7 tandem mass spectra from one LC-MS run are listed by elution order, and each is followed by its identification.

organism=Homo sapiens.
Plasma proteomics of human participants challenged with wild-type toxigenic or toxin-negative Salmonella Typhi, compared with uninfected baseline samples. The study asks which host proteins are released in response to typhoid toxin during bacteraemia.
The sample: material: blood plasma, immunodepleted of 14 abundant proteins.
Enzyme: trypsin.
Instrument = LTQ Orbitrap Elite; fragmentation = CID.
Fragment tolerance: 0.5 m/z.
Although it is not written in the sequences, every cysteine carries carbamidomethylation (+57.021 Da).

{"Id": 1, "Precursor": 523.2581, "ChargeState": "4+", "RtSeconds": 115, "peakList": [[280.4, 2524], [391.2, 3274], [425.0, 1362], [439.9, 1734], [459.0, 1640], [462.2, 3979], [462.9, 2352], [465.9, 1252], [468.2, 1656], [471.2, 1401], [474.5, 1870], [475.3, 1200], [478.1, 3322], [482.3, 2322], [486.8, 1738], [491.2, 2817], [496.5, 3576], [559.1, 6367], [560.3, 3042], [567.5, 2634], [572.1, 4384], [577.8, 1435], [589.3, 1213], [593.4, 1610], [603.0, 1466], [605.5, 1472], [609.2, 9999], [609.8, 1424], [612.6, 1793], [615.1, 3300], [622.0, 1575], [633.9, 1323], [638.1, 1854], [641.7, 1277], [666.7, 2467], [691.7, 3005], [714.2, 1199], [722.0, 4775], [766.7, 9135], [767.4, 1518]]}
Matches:
- SCEYKGRPPKAGAEPASER [99%]
Error: +1.1 ppm | Share of listed intensity explained: 38% | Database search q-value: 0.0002
Marked peaks: 391.2 = y3 +SER; 462.2 = y4 +A; 559.1 = y5 +P; 280.4 = y5(2+); 605.5 = y12(2+); 572.1 = y16(3+); 615.1 = y17(3+) +E; 638.1 = b11(2+); 666.7 = b12(2+) +G; 766.7 = b14(2+) +AE; 593.4 = b10-18(2+)

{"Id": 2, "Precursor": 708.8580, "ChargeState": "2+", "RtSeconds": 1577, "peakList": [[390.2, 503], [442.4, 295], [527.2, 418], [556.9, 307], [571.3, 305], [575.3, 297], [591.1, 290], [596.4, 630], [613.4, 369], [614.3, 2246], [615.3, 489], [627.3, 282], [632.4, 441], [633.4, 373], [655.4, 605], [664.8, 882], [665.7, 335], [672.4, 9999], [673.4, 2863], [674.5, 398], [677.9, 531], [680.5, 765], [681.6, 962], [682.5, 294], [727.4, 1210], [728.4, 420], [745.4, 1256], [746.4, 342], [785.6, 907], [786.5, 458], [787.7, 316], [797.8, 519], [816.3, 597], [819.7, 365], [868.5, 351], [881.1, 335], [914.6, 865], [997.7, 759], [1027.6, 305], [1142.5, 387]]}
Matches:
- EQNNDALEKSLR [90%]
Error: +0.7 ppm | Share of listed intensity explained: 62% | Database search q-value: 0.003
Marked peaks: 632.4 = y5; 745.4 = y6 +L; 672.4 = b6; 785.6 = b7 +L; 614.3 = y5-18; 727.4 = y6-18; 1027.6 = y9-18; 1142.5 = y10-17; 914.6 = b8 or y8-17; 673.4 = b6+i; 746.4 = y6+i; 786.5 = b7+i

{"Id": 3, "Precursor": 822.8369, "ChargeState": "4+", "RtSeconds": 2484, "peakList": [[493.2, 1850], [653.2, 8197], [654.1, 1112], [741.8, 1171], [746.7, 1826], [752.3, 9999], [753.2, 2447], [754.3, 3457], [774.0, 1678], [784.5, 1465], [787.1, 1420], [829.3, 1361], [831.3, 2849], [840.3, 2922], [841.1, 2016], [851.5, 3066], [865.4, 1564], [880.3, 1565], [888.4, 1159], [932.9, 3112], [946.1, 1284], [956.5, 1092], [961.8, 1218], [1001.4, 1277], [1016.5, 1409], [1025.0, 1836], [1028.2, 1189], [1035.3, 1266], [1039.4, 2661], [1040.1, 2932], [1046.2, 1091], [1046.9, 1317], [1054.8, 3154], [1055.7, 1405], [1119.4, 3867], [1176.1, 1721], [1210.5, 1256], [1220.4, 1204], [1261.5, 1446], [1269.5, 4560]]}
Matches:
- KLCSLDNGDCDQFCHEEQNSVVCSCAR [90%]
Error: +0.8 ppm | Share of listed intensity explained: 53% | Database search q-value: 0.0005
Marked peaks: 493.2 = y4; 653.2 = y5 +C; 752.3 = y6 +V; 851.5 = y7 +V; 1016.5 = y25(3+); 831.3 = b7; 888.4 = b8 +G; 1054.8 = b17(2+); 1119.4 = b18(2+) +Q; 1176.1 = b19(2+) +N; 784.5 = b19(3+); 1261.5 = b11-17; 1210.5 = b20-18(2+); 932.9 = b23(3+) or y15-18(2+); 654.1 = y5+i; 753.2 = y6+i

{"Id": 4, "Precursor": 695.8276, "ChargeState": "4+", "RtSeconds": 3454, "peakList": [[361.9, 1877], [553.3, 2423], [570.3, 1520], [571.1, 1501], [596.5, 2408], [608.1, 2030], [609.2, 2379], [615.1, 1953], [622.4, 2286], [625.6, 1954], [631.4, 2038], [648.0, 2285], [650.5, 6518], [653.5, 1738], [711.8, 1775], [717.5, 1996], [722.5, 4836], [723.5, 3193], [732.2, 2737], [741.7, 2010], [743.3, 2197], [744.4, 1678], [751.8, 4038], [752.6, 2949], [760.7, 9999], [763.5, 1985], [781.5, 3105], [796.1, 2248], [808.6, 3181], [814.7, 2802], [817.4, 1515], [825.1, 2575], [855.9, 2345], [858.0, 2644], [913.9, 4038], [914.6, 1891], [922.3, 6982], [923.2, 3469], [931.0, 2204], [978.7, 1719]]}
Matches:
- WSGQTAICDNGAGYCSNPGIPIGTRK [90%]
Error: +0.2 ppm | Share of listed intensity explained: 32% | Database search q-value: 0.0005
Marked peaks: 570.3 = y11(2+); 650.5 = y12(2+) +C; 732.2 = y13(2+) +Y; 760.7 = y14(2+) +G; 796.1 = y15(2+) +A; 717.5 = y20(3+); 922.3 = b17(2+); 855.9 = b16-18(2+); 631.4 = b6 or b12(2+)

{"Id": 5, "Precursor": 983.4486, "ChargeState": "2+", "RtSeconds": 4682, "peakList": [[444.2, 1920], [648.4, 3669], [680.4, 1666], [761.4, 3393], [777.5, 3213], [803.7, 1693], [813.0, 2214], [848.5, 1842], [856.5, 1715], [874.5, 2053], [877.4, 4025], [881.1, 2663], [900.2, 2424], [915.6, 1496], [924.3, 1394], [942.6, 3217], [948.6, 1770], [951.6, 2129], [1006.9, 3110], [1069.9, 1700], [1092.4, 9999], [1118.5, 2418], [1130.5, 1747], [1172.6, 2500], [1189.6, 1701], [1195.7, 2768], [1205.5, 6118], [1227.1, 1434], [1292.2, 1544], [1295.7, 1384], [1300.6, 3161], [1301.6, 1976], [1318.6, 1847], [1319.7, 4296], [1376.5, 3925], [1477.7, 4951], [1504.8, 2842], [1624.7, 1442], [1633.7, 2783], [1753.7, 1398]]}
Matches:
- VLEM(ox)TGNIDEAEWEWK [99%]
Error: +0.0 ppm | Share of listed intensity explained: 66% | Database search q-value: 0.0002
Marked peaks: 648.4 = y4; 777.5 = y5 +E; 848.5 = y6 +A; 1092.4 = y8 +DE; 1205.5 = y9 +I; 1319.7 = y10 +N; 1376.5 = y11 +G; 1477.7 = y12 +T; 1624.7 = y13 +M(ox); 813.0 = y13(2+); 1753.7 = y14 +E; 877.4 = y14(2+); 761.4 = b7; 874.5 = b8 +I; 1118.5 = b10 +DE; 1189.6 = b11 +A; 1318.6 = b12 +E; 1504.8 = b13 +W; 1633.7 = b14 +E; 856.5 = b8-18; 1172.6 = b11-17; 1300.6 = b12-18

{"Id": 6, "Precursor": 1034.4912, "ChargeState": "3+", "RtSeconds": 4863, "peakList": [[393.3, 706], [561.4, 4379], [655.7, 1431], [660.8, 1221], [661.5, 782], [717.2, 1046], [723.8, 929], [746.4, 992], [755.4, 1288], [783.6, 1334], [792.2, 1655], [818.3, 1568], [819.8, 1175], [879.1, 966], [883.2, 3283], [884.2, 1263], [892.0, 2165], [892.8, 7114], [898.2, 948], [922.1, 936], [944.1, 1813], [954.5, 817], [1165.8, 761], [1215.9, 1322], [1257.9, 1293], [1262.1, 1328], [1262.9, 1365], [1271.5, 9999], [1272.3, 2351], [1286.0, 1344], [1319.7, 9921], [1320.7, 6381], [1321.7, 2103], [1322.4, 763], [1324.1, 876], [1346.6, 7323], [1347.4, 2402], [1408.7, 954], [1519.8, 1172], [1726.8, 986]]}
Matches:
- WSHPPSCIKTDCLSLPSFENAIPMGEK [90%]
Error: +2.0 ppm | Share of listed intensity explained: 50% | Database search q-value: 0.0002
Marked peaks: 561.4 = y5; 717.2 = y13(2+); 1519.8 = y14 +S; 954.5 = y17(2+) +DCL; 1346.6 = y24(2+); 655.7 = b11(2+); 792.2 = b13(2+) +CL; 892.0 = b15(2+) +SL; 1271.5 = b22(2+); 393.3 = b3-18; 883.2 = b15-18(2+); 1262.1 = b22-18(2+); 1319.7 = y12 or b23(2+)

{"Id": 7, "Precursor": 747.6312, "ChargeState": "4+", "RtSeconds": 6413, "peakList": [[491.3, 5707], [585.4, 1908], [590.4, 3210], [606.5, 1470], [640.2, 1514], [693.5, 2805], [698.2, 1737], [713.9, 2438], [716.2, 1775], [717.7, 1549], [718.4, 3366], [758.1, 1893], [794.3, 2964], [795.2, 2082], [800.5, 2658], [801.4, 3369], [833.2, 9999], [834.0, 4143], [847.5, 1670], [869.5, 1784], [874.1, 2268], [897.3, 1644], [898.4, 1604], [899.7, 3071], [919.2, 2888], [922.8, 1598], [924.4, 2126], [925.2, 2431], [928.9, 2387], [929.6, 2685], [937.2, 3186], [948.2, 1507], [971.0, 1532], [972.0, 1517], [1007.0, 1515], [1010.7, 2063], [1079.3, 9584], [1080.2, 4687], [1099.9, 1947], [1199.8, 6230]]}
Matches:
- LNDLNSVLVM(ox)PTFHVPFTDLQVPSCK [90%]
Error: +0.8 ppm | Share of listed intensity explained: 34% | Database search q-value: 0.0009
Marked peaks: 491.3 = y4; 590.4 = y5 +V; 718.4 = y6 +Q; 937.2 = y16(2+); 1010.7 = y17(2+) +M(ox); 869.5 = b8; 971.0 = b17(2+); 1079.3 = b19(2+) +TD; 1199.8 = b21(2+) +LQ; 929.6 = y8-17